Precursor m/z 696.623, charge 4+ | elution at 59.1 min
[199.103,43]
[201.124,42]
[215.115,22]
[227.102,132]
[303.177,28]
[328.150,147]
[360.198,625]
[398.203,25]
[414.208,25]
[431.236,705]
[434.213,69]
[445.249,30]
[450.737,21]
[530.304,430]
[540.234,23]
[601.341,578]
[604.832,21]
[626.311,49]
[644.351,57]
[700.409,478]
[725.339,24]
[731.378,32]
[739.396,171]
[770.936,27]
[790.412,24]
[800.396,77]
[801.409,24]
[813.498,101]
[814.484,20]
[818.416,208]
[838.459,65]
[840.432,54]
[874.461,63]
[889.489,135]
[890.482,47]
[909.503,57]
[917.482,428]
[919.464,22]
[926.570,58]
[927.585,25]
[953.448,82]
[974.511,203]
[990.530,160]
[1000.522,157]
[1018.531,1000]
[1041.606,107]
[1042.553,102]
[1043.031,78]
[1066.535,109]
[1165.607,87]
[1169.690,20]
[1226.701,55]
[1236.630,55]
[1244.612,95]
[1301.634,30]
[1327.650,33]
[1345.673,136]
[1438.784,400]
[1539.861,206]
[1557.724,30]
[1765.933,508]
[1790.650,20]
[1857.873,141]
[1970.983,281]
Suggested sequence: YNRPISSVTPETPDGKDLIVAVAGAGR
Estimated probability: 0.99
Elemental formula: C121H199N35O40
Matched intensity: 84%
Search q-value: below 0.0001
Protein: Protein arginine N-methyltransferase (SMACR_02353, A0A8S8ZTB2)
Position in protein: 434-460
Taxon: Sordaria macrospora
Order taken from the database: Y1-R3, P4-I5, P10-E11, P13-G15, A25-R27
Annotation: b9 1018.531 | y5 431.236 | y4 360.198 | y7 601.341 | y18 1765.933 | y8 700.409 | y6 530.304 | b8 917.482 | y15 1438.784 | b18 1970.983 | b7 818.416 | y16 1539.861 | a9 990.530 | b9-H2O 1000.522 | int TPE 328.150 | b17 1857.873 | b12 1345.673 | a8 889.489 | int PE 227.102 | y11 1041.606 | y9 813.498 | b11 1244.612 | b7-H2O 800.396 | b3 434.213 | y18-H2O++ 874.461 | y10 926.570 | b5 644.351 | int PDGKDL 626.311 | int IS 201.124 | b12-H2O 1327.650 | b6 731.378 | y3 303.177 | int PDGK 398.203 | y5-NH3 414.208 | y2-NH3 215.115 | b8-NH3++ 450.737 | y12 1169.690

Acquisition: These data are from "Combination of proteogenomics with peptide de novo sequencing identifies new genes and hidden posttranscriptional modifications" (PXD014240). Sample: Sordaria macrospora. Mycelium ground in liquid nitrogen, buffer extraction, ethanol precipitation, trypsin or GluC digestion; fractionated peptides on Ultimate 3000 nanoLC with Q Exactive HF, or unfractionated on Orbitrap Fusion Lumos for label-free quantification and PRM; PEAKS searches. The sample: strain: R19027 (wild type); genotype: wild type; genome: PRJNA391581; material: mycelium; time: 7 days; medium: BMM liquid medium; method: trypsin digestion, pH 8. Digested with trypsin.